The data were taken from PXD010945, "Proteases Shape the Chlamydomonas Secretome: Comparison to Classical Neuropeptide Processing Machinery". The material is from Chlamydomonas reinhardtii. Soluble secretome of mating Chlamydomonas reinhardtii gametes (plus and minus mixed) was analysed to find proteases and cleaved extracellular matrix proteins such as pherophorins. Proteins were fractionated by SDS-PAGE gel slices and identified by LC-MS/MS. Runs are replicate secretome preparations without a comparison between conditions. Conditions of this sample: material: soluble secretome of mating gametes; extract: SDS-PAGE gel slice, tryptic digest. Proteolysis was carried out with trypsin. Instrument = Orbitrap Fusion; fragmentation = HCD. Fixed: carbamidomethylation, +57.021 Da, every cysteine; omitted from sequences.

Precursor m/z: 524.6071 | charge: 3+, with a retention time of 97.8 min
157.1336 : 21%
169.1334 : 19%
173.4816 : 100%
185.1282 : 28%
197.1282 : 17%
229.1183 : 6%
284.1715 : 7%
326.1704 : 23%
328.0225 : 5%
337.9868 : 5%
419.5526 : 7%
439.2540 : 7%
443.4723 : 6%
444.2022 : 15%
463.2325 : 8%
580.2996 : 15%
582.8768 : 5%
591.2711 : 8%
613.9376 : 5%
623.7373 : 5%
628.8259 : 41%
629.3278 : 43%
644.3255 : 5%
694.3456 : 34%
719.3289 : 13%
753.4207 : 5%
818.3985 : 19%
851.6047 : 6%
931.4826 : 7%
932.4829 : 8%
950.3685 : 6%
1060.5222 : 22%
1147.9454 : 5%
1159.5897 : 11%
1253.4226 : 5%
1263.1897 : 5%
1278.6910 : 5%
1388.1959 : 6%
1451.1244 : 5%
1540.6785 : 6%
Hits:
* LAMPVEIVQFCHK	99%
PTMs: only the fixed ones
Formula: C71H114N18O18S2
Calculated monoisotopic mass: 1570.8000 Da
Intensity explained: 66%
Bond coverage: 10 of 12
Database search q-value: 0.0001
Neutral mass: 1570.799 Da
Residues whose order the peaks leave open: L1-A2, H12-K13
Peak assignments: {"a2": 157.1336, "int. PV-CO": 169.1334, "b2": 185.1282, "int. PV": 197.1282, "int. VE": 229.1183, "y2": 284.1715, "int. PVE": 326.1704, "y10^3": 419.5526, "int. PVEI": 439.2540, "y3": 444.2022, "y11^3": 463.2325, "y9^2": 580.2996, "y4": 591.2711, "y10^2": 628.8259, "y10^2 M+1": 629.3278, "y11^2": 694.3456, "y5": 719.3289, "y6": 818.3985, "y7": 931.4826, "y7 M+1": 932.4829, "y8": 1060.5222, "y9": 1159.5897}